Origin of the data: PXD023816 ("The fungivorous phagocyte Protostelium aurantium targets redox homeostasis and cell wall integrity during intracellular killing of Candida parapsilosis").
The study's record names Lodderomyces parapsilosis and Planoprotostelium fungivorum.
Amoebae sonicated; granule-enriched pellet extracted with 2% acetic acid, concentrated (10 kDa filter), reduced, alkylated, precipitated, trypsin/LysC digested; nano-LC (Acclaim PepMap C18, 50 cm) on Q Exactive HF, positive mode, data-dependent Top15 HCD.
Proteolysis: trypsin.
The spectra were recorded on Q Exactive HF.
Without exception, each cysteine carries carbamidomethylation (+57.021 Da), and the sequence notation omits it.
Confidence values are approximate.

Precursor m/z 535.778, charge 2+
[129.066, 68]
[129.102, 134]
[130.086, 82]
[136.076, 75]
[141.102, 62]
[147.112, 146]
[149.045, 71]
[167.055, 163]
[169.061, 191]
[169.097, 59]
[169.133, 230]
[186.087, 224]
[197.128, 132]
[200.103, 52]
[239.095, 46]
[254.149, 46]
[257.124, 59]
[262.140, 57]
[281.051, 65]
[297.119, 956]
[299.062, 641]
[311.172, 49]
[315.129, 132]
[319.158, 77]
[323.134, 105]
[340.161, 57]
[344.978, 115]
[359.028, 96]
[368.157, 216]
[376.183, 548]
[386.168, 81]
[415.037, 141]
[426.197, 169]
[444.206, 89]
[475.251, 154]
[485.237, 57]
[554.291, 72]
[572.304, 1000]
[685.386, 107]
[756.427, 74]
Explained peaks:
147.112 y1
262.140 y2
319.158 y3
376.183 y4
475.251 y5
572.304 y6
685.386 y7
756.427 y8
315.129 b3
386.168 b4
129.102 y1-H2O
130.086 y1-NH3
554.291 y6-H2O
169.061 b2-H2O
297.119 b3-H2O
368.157 b4-H2O
169.133 int. PV-CO
186.087 int. GQ
197.128 int. PV
200.103 int. QA
254.149 int. PVG
257.124 int. GQA
311.172 int. PVGG
426.197 int. PVGGD
First choice: EGQAIPVGGDK [confident]
Chemical formula: C45H75N13O17
Calculated mass: 1069.5404 Da
Intensity explained: 72%
Bonds covered: 8 of 10
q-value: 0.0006
Protein match: Calponin-homology (CH) domain-containing protein (PROFUN_04164, A0A2P6NVT1)
Location: 894-904
Taxon: Planoprotostelium fungivorum
Observed mass: 1069.541 Da
Residues whose order the peaks leave open: E1-Q3